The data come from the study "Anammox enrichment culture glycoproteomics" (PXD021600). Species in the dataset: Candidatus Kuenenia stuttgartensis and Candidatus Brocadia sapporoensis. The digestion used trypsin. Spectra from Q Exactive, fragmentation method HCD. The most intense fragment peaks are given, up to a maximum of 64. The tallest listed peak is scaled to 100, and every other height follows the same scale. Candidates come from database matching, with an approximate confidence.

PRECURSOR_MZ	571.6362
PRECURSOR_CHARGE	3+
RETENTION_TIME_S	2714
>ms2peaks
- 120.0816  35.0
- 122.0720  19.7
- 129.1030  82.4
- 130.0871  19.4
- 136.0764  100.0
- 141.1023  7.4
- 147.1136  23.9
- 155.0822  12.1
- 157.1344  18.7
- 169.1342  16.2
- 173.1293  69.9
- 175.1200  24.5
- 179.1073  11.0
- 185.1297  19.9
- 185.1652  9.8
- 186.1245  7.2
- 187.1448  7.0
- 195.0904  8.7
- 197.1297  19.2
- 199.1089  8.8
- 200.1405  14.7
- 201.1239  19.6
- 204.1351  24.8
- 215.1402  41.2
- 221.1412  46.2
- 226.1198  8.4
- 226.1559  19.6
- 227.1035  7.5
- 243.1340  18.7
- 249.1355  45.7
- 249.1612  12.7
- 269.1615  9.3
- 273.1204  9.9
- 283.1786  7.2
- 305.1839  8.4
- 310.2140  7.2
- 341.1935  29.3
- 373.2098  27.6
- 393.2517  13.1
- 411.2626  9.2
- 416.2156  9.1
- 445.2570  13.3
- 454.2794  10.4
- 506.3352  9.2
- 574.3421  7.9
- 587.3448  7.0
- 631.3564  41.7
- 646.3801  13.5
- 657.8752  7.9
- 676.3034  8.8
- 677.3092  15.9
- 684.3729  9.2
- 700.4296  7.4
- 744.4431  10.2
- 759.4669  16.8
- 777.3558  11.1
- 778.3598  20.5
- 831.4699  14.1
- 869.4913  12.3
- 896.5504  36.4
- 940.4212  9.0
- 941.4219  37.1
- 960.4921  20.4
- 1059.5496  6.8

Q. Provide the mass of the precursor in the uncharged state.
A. With 1.00728 as the proton mass, (m/z − 1.00728) × 3 = 1711.887 Da.

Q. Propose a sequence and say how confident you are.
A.
1. IEEGPKVFETEIHGK (confidence 99%)

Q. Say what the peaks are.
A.
  129.1030 y1-H2O
  215.1402 a2
  120.0816 immonium F
  341.1935 y3
  204.1351 y2
  147.1136 y1
  960.4921 y8
  130.0871 y1-NH3
  243.1340 b2
  454.2794 y4
  684.3729 y6
  186.1245 y2-H2O
  1059.5496 y9

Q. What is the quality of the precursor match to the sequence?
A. That is an error of +5.1 ppm, since the calculated m/z is 571.6333.

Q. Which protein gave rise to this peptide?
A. Nitrite oxidoreductase subunit B (narH, Q1PZD5, Kuenenia stuttgartiensis), residues 357 to 371.